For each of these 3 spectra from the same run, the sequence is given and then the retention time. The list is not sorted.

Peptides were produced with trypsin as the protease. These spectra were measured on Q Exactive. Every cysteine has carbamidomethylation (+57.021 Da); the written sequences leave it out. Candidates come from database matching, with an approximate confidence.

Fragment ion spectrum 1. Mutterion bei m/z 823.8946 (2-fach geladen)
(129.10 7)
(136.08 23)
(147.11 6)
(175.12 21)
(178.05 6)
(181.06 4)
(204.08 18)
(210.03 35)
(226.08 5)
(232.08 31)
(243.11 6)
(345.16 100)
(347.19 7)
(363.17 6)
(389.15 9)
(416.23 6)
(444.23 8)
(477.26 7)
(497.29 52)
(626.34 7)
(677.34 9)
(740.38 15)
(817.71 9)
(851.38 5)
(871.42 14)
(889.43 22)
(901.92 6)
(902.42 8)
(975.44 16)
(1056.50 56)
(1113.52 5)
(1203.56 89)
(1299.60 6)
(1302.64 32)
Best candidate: CALVFGQMNEPPGAR, probability 0.99
Assignments:
y1 175.12
y5 497.29
y6 626.34
y7 740.38
y8 871.42
y10 1056.50
y11 1203.56
y12 1302.64
b2 232.08
b3 345.16
b4 444.23
a2 204.08
a4 416.23
RT (min): 86.2

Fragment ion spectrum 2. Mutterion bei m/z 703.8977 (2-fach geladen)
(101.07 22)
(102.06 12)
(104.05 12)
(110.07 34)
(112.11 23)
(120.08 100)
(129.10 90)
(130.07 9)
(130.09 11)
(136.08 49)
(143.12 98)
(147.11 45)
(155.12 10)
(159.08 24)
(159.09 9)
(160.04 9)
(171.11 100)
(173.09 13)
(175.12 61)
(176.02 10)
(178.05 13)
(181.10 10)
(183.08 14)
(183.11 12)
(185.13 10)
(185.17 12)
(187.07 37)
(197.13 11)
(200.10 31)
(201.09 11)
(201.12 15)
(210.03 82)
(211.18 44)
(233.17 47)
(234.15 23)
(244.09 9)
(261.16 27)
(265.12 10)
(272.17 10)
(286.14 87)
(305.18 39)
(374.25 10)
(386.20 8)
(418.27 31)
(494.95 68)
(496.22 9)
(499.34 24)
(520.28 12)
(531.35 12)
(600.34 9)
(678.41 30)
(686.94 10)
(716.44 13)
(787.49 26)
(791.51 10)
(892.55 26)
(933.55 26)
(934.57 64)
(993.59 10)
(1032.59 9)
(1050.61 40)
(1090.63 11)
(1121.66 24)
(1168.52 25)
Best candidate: GLDAGTTLFIIASK, probability 0.99
Assignments:
y1 147.11
y2 234.15
y3 305.18
y4 418.27
y5 531.35
y6 678.41
y7 791.51
y8 892.55
y9 993.59
y10 1050.61
y11 1121.66
b2 171.11
b3 286.14
y1-H2O 129.10
y1-NH3 130.09
y10-H2O 1032.59
a2 143.12
int(DAG) 244.09
int(LFI) 374.25
F immonium 120.08
RT (min): 114.2

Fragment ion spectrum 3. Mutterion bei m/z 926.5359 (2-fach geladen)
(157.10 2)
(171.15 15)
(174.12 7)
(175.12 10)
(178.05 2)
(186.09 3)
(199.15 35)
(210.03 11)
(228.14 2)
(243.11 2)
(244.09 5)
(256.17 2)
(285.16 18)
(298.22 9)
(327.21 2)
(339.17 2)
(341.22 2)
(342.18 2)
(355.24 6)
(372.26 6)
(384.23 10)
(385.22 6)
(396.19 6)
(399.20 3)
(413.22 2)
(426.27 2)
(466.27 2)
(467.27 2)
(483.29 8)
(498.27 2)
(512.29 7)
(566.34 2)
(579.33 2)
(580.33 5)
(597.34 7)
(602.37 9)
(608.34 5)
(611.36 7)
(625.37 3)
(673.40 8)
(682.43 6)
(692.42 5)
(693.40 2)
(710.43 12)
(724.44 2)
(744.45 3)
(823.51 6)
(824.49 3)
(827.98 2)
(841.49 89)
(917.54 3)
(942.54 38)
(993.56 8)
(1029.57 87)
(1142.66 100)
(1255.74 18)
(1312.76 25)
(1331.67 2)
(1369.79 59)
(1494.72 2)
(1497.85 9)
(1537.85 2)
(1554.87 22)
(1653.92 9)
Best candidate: VVVGQGGILSTPAASNLIR, probability 0.99
Assignments:
y1 175.12
y5 602.37
y6 673.40
y7 744.45
y8 841.49
y9 942.54
y10 1029.57
y11 1142.66
y12 1255.74
y13 1312.76
y14 1369.79
y15 1497.85
y16 1554.87
b2 199.15
b3 298.22
b4 355.24
b5 483.29
b7 597.34
b8 710.43
b9 823.51
y16-NH3 1537.85
b5-NH3 466.27
b7-H2O 579.33
b8-H2O 692.42
b8-NH3 693.40
a2 171.15
a8 682.43
parent-H2O²⁺ 917.54
int(VG) 157.10
int(GQ) 186.09
int(NL) 228.14
int(GQG) 243.11
int(VVG) 256.17
int(VGQ) 285.16
int(NLI) 341.22
int(VGQG) 342.18
int(VVGQ) 384.23
RT (min): 97.7